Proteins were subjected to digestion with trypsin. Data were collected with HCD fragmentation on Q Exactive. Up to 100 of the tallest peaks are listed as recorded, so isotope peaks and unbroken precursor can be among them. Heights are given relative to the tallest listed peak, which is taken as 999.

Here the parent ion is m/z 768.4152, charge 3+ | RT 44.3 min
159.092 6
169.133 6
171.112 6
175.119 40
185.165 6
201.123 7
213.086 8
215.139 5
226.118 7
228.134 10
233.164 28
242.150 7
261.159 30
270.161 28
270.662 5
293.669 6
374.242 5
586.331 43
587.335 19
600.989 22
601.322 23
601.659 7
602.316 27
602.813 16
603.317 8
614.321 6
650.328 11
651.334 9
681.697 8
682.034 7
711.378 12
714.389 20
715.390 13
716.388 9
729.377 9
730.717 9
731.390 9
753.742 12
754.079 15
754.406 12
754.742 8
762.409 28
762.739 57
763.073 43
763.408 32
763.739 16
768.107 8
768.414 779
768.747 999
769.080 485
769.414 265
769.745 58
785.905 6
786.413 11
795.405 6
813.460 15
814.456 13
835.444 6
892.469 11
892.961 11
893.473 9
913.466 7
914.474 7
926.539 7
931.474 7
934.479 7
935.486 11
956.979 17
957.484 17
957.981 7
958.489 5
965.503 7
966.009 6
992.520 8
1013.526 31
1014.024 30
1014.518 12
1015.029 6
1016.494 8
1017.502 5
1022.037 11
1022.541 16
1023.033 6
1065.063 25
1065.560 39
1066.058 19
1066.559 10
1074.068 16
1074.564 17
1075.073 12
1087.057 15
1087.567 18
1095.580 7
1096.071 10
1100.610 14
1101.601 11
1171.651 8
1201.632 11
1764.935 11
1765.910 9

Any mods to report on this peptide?
No, nothing to report.

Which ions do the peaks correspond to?
AV internal	171.112
y1	175.119
VT internal	201.123
a2	233.164
b2	261.159
y4 2+	270.161
y4 2+ M+1	270.662
b3	374.242
b10 2+	586.331
y10 2+	602.316
y10 2+ M+1	602.813
y10 2+ M+2	603.317
y17 3+	681.697
y17 3+ M+1	682.034
y12-NH3 2+	729.377
y18 3+	730.717
precursor-H2O 3+	762.409
precursor-NH3 3+	762.739
precursor-NH3 3+ M+1	763.073
precursor-NH3 3+ M+2	763.408
precursor-NH3 3+ M+3	763.739
precursor 3+	768.414
precursor 3+ M+1	768.747
precursor 3+ M+2	769.080
precursor 3+ M+3	769.414
y13-NH3 2+	785.905
y13-NH3 2+ M+1	786.413
y14-NH3 2+	835.444
y15-NH3 2+	892.469
y7-H2O	914.474
y16-NH3 2+	956.979
y16-NH3 2+ M+1	957.484
y16-NH3 2+ M+2	957.981
y16-NH3 2+ M+3	958.489
y16 2+	965.503
y16 2+ M+1	966.009
y17-NH3 2+	1013.526
y17-NH3 2+ M+1	1014.024
y17-NH3 2+ M+2	1014.518
y8-NH3	1016.494
y8-NH3 M+1	1017.502
y17 2+	1022.037
y17 2+ M+1	1022.541
b18 2+	1065.063
b18 2+ M+1	1065.560
b18 2+ M+2	1066.058
b18 2+ M+3	1066.559
y18-NH3 2+	1087.057
y18-NH3 2+ M+1	1087.567
y18 2+	1095.580
b9	1100.610
b10	1171.651
b15	1764.935

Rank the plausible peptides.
{"IFLENVIRDAVTYTEHARR": "almost certain, 99%"}